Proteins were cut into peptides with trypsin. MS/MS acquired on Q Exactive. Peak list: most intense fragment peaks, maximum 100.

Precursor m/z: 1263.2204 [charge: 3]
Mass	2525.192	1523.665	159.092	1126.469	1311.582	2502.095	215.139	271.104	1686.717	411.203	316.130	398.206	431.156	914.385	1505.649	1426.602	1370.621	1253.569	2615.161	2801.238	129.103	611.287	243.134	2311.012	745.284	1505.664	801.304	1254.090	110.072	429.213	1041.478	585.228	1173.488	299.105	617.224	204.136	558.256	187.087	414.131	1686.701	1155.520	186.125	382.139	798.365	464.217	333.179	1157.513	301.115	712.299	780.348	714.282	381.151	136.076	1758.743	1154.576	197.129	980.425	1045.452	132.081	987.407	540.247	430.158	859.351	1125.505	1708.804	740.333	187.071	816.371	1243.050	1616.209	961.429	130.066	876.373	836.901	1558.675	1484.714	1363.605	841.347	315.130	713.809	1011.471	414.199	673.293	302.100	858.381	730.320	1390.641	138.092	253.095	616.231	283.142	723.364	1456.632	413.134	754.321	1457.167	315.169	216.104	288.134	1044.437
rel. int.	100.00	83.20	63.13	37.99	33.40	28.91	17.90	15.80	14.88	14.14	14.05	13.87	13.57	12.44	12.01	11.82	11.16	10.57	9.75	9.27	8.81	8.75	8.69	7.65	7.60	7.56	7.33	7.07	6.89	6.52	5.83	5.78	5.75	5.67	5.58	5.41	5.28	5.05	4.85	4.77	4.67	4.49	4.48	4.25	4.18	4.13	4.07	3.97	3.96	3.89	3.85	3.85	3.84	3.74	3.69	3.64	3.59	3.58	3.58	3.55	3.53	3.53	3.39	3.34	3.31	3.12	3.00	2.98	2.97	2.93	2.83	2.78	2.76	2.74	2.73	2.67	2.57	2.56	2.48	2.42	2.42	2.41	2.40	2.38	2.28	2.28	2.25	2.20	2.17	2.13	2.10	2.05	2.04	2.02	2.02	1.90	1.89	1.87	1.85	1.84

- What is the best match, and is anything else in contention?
  EIWEDGEQWIGDQLETTAYPN[+0.9840]GKPDLSEGEQHD
Certainty: very strong, 99%

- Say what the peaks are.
  110.072 immonium H, 136.076 immonium Y, 159.092 immonium W, 186.125 internal GK, 187.071 internal GE, 215.139 a2, 243.134 b2, 253.095 y2-H2O, 271.104 y2, 288.134 internal WE-CO, 301.115 internal GDQ, 302.100 internal EDG, 315.130 internal GEQ, 316.130 internal WE, 381.151 y3-H2O, 382.139 y3-NH3, 398.206 internal PN[+0.9840]GK, 411.203 b3-H2O, 414.199 internal IGDQ, 429.213 b3, 430.158 internal DGEQ, 431.156 internal WED, 540.247 b4-H2O, 558.256 b4, 585.228 y5, 673.293 b5, 712.299 b6-H2O, 713.809 y13++, 801.304 y7, 841.347 b7-H2O, 859.351 b7, 914.385 y8, 980.425 y18++, 987.407 b8, 1126.469 y10, 1173.488 b9, 1243.050 y23-NH3++, 1311.582 y12, 1426.602 y13, 1456.632 y26-NH3++, 1505.649 y14-H2O, 1523.665 y14, 1686.717 y15, 2502.095 y23, 2615.161 y24, 2801.238 y25

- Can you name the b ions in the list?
  b2, b3, b4, b5, b7, b8 and b9.

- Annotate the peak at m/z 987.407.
  m/z 987.407 corresponds to b8, i.e. the first 8 residues (EIWEDGEQ), charge 1+.

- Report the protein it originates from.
  Molybdopterin synthase catalytic subunit (moaE, O31705), residues 125 to 157.